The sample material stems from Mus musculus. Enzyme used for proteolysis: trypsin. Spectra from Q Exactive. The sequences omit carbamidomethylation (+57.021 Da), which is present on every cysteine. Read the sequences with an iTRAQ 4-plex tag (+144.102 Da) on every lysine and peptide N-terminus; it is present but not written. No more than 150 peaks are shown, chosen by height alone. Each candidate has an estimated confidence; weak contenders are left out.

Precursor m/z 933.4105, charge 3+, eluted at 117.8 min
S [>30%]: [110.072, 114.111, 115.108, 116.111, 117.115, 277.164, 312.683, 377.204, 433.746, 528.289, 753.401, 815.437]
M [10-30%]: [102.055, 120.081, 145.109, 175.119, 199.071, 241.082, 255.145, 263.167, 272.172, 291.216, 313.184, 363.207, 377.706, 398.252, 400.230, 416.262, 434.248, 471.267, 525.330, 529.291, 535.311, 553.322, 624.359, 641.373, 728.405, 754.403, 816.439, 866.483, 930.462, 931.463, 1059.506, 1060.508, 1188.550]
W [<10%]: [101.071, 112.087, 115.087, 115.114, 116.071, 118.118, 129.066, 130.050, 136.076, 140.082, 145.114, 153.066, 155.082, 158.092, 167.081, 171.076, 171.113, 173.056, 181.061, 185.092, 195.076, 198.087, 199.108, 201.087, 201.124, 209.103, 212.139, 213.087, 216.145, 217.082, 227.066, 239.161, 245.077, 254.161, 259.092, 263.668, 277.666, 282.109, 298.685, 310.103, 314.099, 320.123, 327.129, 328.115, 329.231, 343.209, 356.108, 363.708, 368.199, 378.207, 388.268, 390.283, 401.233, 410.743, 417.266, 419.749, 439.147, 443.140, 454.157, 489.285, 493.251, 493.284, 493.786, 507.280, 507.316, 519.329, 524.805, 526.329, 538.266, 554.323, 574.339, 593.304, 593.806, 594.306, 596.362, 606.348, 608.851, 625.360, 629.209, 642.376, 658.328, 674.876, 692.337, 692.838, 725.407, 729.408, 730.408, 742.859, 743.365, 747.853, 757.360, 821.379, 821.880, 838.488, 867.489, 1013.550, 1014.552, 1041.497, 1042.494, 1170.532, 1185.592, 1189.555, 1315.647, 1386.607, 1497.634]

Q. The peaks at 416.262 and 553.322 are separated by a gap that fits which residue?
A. Difference 137.060, in line with histidine (H) (residue mass 137.059).

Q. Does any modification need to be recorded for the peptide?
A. Yes, namely phosphorylation on S12.

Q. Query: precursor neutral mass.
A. Result 2797.210 Da; calc: (m/z − 1.00728) × 3.

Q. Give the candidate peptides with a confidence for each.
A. ALSHAELFGDES[Phospho]EEEDSSLGAGAPR
Confidence: 99%
Could also be: none in contention

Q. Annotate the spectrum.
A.
101.071,internal GA-CO
102.055,immonium E
110.072,immonium H
112.087,immonium R-NH3
114.111,reporter ion
115.108,reporter ion
115.114,reporter ion
116.111,reporter ion
117.115,reporter ion
118.118,reporter ion M+1
120.081,immonium F
129.066,internal GA
145.109,intact tag
158.092,y1-NH3
171.113,internal LG
173.056,internal GD
175.119,y1
201.087,internal AE
201.124,internal LS
209.103,internal HA
216.145,b1
217.082,internal DE-CO
227.066,internal DE-H2O
241.082,internal EE-H2O
245.077,internal DE
254.161,y2-H2O
255.145,y2-NH3
259.092,internal EE
272.172,y2
277.164,b4²⁺
277.666,b4²⁺ M+1
312.683,b5²⁺
313.184,b5²⁺ M+1
320.123,internal FGD
329.231,b2
343.209,y3
368.199,b6-H2O²⁺
377.204,b6²⁺
377.706,b6²⁺ M+1
378.207,b6²⁺ M+2
388.268,a3
398.252,b3-H2O
400.230,y4
401.233,y4 M+1
416.262,b3
417.266,b3 M+1
433.746,b7²⁺
434.248,b7²⁺ M+1
471.267,y5
507.280,b8²⁺
525.330,a4
526.329,a4 M+1
528.289,y6
529.291,y6 M+1
535.311,b4-H2O
553.322,b4
554.323,b4 M+1
593.304,b10²⁺
593.806,b10²⁺ M+1
594.306,b10²⁺ M+2
596.362,a5
606.348,b5-H2O
624.359,b5
625.360,b5 M+1
641.373,y7
642.376,y7 M+1
692.337,b12-H3PO4²⁺
692.838,b12-H3PO4²⁺ M+1
725.407,a6
728.405,y8
729.408,y8 M+1
730.408,y8 M+2
753.401,b6
754.403,b6 M+1
815.437,y9
816.439,y9 M+1
821.379,b14-H3PO4²⁺
821.880,b14-H3PO4²⁺ M+1
838.488,a7
866.483,b7
867.489,b7 M+1
930.462,y10
931.463,y10 M+1
1013.550,b8
1014.552,b8 M+1
1041.497,y11-H2O
1042.494,y11-H2O M+1
1059.506,y11
1060.508,y11 M+1
1170.532,y12-H2O
1185.592,b10
1188.550,y12
1189.555,y12 M+1
1386.607,y14-H3PO4

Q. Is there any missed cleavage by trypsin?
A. Missed sites: 0.

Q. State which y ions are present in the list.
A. y1, y2, y3, y4, y5, y6, y7, y8, y9, y10, y11 and y12.

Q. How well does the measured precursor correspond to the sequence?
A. With a calculated m/z of 933.4140, the error comes to -3.7 ppm.

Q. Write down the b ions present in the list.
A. b1, b2, b3, b4, b5, b6, b7, b8 and b10.